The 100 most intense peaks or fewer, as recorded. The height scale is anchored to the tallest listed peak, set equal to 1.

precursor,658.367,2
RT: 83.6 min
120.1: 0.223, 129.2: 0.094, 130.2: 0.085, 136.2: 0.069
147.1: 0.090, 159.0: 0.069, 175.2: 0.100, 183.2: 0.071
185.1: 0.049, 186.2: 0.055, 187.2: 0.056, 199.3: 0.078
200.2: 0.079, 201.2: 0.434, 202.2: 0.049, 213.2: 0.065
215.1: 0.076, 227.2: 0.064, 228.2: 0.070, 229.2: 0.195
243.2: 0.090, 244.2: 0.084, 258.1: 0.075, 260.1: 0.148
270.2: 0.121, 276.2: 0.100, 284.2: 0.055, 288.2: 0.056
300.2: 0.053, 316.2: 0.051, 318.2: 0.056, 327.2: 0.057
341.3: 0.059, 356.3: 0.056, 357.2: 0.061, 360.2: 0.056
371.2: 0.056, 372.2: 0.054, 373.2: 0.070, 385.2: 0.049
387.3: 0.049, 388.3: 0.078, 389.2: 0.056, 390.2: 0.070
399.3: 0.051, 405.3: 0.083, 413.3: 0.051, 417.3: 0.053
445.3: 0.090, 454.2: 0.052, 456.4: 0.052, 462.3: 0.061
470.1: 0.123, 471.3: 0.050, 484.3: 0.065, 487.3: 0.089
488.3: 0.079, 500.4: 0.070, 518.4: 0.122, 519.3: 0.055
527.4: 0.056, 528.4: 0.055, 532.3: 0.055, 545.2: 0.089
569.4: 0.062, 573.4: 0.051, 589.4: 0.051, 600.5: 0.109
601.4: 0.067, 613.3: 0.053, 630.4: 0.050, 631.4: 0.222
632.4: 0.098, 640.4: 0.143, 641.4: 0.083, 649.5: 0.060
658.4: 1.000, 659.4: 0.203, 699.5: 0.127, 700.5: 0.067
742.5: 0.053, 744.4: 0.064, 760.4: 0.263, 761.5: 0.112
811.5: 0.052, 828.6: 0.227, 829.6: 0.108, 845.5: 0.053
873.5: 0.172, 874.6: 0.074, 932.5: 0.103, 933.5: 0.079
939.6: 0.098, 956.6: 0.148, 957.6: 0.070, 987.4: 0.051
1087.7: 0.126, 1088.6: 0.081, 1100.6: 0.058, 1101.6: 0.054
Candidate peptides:
- DIMQEVLNLLK - confident
PTMs: none
Calculated mass: 1314.7217 Da
Matched intensity: 26%
Source protein: Carboxypeptidase Q (A0A913YP86)
Position in protein: 406-416
Protein's organism: Exaiptasia diaphana
Observed mass: 1314.719 Da
Fragment assignments:
- y1-H2O, 129.2
- y1, 147.1
- a2, 201.2
- b2, 229.2
- y2, 260.1
- y3-NH3, 356.3
- b3, 360.2
- y3, 373.2
- y4, 487.3
- y5, 600.5
- p-H2O 2+, 649.5
- y6, 699.5
- y6 isotope, 700.5
- b7-H2O, 811.5
- y7, 828.6
- y7 isotope, 829.6
- y8-NH3, 939.6
- y8, 956.6
- y8 isotope, 957.6
- y9, 1087.7
- y9 isotope, 1088.6

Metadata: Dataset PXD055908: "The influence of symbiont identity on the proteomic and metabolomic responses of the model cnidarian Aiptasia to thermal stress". organism=Exaiptasia diaphana. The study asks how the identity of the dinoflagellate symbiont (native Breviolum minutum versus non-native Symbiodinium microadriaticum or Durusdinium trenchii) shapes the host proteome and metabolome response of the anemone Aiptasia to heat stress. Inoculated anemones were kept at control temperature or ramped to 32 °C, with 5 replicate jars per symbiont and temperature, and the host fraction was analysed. Enzymatic digestion was performed using trypsin. Precursors were fragmented using HCD; instrument: Orbitrap Fusion Lumos. MS2 resolution: low (0.5 m/z tolerance).